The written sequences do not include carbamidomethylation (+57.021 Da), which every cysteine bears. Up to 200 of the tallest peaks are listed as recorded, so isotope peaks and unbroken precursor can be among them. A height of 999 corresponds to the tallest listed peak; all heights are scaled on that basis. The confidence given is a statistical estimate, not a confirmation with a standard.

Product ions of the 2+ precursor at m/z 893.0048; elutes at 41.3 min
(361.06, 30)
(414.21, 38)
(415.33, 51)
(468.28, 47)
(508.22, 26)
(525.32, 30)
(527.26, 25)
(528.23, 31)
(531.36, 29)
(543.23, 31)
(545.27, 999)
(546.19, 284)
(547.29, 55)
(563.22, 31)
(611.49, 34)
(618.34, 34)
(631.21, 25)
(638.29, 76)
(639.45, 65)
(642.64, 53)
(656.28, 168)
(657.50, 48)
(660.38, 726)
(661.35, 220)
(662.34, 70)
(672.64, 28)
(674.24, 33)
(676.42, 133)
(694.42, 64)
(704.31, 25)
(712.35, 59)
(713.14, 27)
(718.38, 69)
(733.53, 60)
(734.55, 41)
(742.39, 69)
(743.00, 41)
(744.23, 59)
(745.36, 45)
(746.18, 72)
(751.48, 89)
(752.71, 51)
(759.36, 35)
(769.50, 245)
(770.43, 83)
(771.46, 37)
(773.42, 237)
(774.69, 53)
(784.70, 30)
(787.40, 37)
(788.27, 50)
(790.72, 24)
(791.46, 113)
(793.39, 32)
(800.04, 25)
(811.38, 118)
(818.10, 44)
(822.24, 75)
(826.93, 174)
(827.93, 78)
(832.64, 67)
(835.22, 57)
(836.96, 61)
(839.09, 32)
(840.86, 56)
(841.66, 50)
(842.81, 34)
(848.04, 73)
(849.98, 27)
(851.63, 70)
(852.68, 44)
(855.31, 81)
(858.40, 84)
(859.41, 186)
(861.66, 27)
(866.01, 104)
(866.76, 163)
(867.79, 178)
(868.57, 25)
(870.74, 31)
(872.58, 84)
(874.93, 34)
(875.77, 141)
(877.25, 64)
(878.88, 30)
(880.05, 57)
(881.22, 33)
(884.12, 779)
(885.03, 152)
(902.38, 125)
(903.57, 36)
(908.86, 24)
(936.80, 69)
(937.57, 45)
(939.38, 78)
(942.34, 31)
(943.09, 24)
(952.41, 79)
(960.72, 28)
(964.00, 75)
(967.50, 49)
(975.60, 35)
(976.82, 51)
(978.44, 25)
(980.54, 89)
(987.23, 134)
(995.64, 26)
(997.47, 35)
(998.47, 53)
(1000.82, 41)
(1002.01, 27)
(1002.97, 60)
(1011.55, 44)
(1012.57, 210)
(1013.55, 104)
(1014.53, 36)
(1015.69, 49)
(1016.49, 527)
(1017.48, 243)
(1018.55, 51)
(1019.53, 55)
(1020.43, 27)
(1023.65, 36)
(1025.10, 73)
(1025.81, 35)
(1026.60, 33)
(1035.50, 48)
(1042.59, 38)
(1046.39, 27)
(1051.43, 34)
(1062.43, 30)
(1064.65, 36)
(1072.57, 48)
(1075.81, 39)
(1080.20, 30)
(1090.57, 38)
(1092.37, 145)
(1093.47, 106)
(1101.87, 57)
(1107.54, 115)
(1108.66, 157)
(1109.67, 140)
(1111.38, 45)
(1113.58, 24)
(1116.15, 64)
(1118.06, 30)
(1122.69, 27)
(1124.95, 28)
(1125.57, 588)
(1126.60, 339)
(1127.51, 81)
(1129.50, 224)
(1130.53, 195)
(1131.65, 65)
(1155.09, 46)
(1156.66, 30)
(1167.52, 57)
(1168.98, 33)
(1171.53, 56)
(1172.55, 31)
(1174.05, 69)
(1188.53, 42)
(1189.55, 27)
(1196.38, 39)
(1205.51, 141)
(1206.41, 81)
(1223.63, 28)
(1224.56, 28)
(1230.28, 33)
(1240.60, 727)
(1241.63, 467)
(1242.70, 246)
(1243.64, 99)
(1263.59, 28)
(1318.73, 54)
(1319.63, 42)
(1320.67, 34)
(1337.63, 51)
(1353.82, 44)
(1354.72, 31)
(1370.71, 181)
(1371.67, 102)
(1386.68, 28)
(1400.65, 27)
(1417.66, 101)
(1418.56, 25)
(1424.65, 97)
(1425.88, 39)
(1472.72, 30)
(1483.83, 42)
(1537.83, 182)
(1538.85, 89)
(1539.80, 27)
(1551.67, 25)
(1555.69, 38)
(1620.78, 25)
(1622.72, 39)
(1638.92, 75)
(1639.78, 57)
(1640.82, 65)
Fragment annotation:
y(5): 545.27
y(6) +D: 660.38
y(7) +I: 773.42
y(8) +E: 902.38
y(9) +N: 1016.49
y(10) +I: 1129.50
y(11) +L: 1242.70
y(12) +Q: 1370.71
y(13) +I: 1483.83
b(5): 543.23
b(6) +L: 656.28
b(7) +I: 769.50
b(9) +NE: 1012.57
b(10) +I: 1125.57
b(11) +D: 1240.60
b(12) +P: 1337.63
b(13) +S: 1424.65
b(14) +L: 1537.83
b(15) +T: 1638.92
y(5)-H2O: 527.26
y(5)-NH3: 528.23
y(9)-H2O: 998.47
b(5)-H2O: 525.32
b(7)-H2O: 751.48
b(10)-H2O: 1107.54
b(10)-NH3: 1108.66
b(11)-NH3: 1223.63
precursor-H2O^2: 884.12
y(5) 13C: 546.19
y(6) 13C: 661.35
b(7) 13C: 770.43
y(8) 13C: 903.57
b(9) 13C: 1013.55
y(9) 13C: 1017.48
b(10) 13C: 1126.60
y(10) 13C: 1130.53
b(11) 13C: 1241.63
y(11) 13C: 1243.64
y(12) 13C: 1371.67
b(14) 13C: 1538.85
b(15) 13C: 1639.78
Candidate: STIIQLINEIDPSLTK
Confidence: 99%
Monoisotopic mass: 1783.9931 Da; Intensity explained: 52%; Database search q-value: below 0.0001; Precursor neutral mass: 1783.995 Da

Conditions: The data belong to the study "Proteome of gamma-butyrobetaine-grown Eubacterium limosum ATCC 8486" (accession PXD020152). The biological source of the sample is Eubacterium limosum. Conditions of this sample: strain: ATCC 8486; genome: CP019962.1; material: cells; treatment: gamma-butyrobetaine as growth substrate; dose: 50 mM; medium: defined anaerobic low salt medium. The protein sample was treated with trypsin for digestion. Analysis was carried out on Orbitrap Fusion. Fragment masses are of low resolution, good to about 0.5 m/z.